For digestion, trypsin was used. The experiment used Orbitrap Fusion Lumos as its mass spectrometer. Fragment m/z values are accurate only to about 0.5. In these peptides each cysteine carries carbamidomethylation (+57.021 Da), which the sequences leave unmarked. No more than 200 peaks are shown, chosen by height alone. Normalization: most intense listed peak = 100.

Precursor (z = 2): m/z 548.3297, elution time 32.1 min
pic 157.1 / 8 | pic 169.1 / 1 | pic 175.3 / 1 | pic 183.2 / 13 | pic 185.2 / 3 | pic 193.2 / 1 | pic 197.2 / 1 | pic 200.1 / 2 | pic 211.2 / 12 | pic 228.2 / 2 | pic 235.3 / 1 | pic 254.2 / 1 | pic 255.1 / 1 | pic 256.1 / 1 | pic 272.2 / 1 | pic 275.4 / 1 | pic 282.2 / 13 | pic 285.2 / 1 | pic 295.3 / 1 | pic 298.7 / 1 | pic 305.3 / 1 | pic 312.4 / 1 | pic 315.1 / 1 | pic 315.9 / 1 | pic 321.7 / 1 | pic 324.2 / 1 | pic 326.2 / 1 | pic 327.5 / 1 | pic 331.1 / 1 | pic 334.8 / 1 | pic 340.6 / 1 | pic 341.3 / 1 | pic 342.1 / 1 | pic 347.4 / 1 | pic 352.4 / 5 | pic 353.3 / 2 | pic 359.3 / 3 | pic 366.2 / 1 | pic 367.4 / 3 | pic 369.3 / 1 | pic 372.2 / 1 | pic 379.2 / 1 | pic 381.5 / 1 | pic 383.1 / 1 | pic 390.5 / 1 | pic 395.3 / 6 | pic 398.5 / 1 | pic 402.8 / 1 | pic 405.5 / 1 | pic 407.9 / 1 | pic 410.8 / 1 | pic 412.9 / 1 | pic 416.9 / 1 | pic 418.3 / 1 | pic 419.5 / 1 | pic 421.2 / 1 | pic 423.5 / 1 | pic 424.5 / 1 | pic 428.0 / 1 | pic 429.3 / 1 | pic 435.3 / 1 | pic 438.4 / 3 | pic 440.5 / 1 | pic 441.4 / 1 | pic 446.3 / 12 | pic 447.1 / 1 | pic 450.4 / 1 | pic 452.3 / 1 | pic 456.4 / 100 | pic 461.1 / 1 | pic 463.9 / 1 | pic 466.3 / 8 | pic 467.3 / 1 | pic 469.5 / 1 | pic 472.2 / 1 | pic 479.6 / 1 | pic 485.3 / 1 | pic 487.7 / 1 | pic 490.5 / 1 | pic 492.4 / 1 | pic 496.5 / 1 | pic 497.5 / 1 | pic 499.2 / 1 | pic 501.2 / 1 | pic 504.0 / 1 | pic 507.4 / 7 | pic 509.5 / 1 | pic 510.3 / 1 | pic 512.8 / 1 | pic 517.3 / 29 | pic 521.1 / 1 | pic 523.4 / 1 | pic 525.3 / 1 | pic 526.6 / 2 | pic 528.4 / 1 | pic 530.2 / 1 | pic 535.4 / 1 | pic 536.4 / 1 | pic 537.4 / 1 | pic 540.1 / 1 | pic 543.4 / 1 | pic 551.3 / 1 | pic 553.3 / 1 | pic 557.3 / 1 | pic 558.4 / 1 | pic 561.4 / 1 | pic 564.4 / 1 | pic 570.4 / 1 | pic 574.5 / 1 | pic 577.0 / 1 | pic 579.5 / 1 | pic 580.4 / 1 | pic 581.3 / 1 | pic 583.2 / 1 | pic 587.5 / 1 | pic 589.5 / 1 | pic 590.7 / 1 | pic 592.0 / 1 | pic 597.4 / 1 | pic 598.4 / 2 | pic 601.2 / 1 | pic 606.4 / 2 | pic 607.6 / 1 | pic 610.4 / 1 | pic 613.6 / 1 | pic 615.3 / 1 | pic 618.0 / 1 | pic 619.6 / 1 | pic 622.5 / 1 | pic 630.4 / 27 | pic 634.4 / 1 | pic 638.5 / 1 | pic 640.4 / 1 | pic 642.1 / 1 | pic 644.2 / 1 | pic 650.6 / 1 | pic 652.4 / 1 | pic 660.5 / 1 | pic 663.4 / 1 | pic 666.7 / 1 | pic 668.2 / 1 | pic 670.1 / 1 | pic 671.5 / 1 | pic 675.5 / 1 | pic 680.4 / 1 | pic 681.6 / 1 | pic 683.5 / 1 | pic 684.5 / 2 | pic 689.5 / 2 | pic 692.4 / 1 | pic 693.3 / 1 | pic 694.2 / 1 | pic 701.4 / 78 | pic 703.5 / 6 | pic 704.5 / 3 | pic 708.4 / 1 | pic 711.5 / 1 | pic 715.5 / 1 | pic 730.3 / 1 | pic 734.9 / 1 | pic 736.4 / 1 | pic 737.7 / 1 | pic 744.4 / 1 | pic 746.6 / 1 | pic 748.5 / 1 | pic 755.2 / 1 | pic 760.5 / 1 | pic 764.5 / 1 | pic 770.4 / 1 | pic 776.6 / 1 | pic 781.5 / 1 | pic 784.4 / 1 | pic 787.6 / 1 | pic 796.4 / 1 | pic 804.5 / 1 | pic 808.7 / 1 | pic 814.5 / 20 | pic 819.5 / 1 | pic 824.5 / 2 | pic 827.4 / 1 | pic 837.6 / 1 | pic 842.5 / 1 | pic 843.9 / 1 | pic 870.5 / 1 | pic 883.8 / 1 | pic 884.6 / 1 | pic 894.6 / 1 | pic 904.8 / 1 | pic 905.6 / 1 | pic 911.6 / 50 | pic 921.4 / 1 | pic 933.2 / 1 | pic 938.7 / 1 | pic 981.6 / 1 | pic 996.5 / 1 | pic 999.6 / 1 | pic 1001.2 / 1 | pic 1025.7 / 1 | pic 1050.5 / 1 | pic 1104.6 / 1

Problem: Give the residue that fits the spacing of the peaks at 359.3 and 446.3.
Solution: The observed gap, 87.0, agrees with the residue mass of serine (S), 87.0.

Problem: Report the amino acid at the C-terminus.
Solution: Arginine [R].

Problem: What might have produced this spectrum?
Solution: AIPLALASSPR, near certain, 99%

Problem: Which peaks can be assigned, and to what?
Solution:
  185.2 b2
  282.2 b3
  359.3 y3
  367.4 a4
  395.3 b4
  438.4 a5
  446.3 y4
  447.1 y4 M+1
  456.4 y9++
  466.3 b5
  467.3 b5 M+1
  517.3 y5
  630.4 y6
  701.4 y7
  814.5 y8
  911.6 y9

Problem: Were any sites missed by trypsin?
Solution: None were missed.

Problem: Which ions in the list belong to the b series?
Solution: b2, b3, b4 and b5.